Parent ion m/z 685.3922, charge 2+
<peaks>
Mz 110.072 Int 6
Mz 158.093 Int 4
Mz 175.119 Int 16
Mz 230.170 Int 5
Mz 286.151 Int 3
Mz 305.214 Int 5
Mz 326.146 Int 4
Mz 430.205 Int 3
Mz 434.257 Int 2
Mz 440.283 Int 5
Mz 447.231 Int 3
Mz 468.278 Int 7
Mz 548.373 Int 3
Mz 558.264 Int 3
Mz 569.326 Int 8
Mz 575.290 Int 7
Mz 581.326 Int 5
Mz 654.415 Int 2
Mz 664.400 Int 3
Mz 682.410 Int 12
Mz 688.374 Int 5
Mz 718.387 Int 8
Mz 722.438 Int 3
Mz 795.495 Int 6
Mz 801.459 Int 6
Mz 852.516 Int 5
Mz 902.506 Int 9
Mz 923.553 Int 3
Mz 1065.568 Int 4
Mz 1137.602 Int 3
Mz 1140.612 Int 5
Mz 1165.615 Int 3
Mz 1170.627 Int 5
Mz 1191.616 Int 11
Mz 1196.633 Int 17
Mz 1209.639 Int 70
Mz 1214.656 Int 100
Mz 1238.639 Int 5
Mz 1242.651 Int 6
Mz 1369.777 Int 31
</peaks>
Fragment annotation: 175.119 y1 +R, 447.231 y4 +SGQ, 575.290 y6 +GA, 688.374 y7 +I, 801.459 y8 +L, 902.506 y9 +T, 468.278 b1 +(+304.21)-Y, 569.326 b2 +T, 682.410 b3 +L, 795.495 b4 +I, 852.516 b5 +G, 923.553 b6 +A, 158.093 y1-17, 286.151 y2-17, 430.205 y4-17, 558.264 y6-17, 664.400 b3-18, 440.283 a1, 654.415 a3, 1369.777 p, 305.214 cleaved tag
Call: (+304.21)-YTLIGASGQR 99%
PTMs: a TMTpro tag on the N-terminus; Formula: C54[13C]7H101N15[15N]2O18; Calculated monoisotopic mass: 1368.7686 Da; Mass error: +0.9 ppm; Intensity explained: 36%; Backbone bonds with an ion: 7 of 9; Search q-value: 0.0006; From protein: Complement C3 (C3, P01024); Position in protein: 535-544; Organism: Homo sapiens; Precursor neutral mass: 1368.770 Da; Stretches of unproven order: S7-Q9

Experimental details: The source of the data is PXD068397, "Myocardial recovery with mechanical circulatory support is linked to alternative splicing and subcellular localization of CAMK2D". The sample was taken from Homo sapiens. The study seeks molecular signatures of myocardial recovery (reverse remodeling) after left ventricular assist device support in heart failure. Paired pre- and post-LVAD myocardial samples from responders and non-responders, plus non-failing control hearts, were profiled by RNA-seq and TMT proteomics and phosphoproteomics, with follow-up in rodent cardiomyocytes and engineered heart tissues. The proteins were cleaved with trypsin. Analysis was carried out on Q Exactive HF-X. The software merged each recognised isotope cluster into one peak at charge 1.